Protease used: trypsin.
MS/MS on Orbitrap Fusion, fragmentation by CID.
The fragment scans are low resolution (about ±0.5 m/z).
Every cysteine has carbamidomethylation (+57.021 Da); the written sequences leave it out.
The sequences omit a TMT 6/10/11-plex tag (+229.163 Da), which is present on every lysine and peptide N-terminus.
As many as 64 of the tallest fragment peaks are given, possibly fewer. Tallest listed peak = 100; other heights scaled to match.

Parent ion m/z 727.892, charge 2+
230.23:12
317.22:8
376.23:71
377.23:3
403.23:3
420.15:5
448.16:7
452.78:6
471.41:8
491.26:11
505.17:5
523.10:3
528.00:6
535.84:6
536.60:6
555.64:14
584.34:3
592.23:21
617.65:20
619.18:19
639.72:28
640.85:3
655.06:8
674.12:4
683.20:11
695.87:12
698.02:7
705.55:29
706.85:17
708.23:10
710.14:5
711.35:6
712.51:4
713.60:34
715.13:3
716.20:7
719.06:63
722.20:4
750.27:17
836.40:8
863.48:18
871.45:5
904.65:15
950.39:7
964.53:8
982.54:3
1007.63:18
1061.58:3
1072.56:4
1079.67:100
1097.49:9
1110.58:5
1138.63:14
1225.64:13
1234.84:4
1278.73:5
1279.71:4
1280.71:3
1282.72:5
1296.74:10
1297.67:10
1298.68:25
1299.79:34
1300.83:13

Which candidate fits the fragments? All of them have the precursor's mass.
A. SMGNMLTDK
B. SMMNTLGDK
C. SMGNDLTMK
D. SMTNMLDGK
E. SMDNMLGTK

Answer: A
The counts of b and y ions that match are 16 for A, 8 for B, 10 for C, 6 for D and 6 for E.

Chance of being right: 99%
Annotation:
b1: 317.22
y1: 376.23
y1 iso1: 377.23
a2: 420.15
b2: 448.16
y2: 491.26
b3: 505.17
y3: 592.23
b4: 619.18
y4: 705.55
p-H2O²⁺: 719.06
b5: 750.27
y5: 836.40
b6: 863.48
y6: 950.39
b7: 964.53
y7: 1007.63
b8-H2O: 1061.58
b8: 1079.67
y8: 1138.63